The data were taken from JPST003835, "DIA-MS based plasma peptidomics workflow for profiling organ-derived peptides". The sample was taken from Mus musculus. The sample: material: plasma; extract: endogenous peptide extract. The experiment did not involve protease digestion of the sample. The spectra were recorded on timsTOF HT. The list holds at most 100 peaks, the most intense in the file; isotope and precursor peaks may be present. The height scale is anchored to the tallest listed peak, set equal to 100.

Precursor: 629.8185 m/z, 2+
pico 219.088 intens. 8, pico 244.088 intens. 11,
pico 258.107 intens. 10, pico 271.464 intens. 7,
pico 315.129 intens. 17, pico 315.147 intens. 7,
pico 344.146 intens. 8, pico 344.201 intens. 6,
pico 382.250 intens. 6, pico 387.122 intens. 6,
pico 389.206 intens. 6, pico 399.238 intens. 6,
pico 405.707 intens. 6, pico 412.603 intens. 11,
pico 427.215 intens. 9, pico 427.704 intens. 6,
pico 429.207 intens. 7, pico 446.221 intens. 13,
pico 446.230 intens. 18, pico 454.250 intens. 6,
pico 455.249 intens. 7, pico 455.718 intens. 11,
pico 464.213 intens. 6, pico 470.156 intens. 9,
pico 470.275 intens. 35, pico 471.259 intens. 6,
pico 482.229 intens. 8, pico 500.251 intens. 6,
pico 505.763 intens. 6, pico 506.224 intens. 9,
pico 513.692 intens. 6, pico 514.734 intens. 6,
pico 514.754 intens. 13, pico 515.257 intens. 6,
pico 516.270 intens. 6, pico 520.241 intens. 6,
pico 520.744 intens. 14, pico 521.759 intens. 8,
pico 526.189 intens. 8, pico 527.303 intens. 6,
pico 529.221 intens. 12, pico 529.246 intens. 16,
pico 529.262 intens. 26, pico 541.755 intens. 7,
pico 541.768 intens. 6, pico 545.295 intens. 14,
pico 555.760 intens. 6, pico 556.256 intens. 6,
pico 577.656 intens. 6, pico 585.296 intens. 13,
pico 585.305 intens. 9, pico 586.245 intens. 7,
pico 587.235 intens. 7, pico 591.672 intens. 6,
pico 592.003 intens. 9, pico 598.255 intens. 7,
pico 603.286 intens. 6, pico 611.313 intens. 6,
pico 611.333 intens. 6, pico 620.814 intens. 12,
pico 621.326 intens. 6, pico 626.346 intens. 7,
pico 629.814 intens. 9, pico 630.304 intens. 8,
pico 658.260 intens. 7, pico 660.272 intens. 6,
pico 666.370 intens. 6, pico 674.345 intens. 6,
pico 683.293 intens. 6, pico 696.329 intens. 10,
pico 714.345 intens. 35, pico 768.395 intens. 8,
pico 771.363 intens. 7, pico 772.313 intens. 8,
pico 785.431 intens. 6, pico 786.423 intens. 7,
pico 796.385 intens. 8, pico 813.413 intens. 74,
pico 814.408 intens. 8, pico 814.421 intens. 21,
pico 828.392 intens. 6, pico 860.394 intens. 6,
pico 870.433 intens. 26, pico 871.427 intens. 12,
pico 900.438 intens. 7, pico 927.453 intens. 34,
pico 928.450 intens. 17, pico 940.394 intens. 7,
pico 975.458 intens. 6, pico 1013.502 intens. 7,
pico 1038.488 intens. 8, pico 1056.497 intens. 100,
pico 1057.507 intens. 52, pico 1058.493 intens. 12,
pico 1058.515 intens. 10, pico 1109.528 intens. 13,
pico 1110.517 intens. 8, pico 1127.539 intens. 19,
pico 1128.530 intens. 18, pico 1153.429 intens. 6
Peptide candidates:
1) GKVNADEVGGEAL (confidence 0.99)
Mass error: +1.9 ppm; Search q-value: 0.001; Neutral mass: 1257.622 Da
Peak annotations: 315.129 is int GGEA; 344.146 is int DEV; 389.206 is y4; 399.238 is b4; 427.215 is b9-NH3++; 446.221 is y5; 455.718 is b10-NH3++; 470.275 is b5; 520.241 is b11-NH3++; 545.295 is y6; 555.760 is b12-NH3++; 556.256 is b12-NH3++ 13C; 585.296 is b6; 620.814 is parent-H2O++; 674.345 is y7; 696.329 is b7-H2O; 714.345 is b7; 771.363 is y8-H2O; 796.385 is b8-NH3; 813.413 is b8; 814.421 is b8 13C; 860.394 is y9; 870.433 is b9; 927.453 is b10; 928.450 is b10 13C; 1038.488 is b11-H2O; 1056.497 is b11; 1057.507 is b11 13C; 1058.515 is b11 13C2; 1109.528 is b12-H2O; 1110.517 is b12-NH3; 1127.539 is b12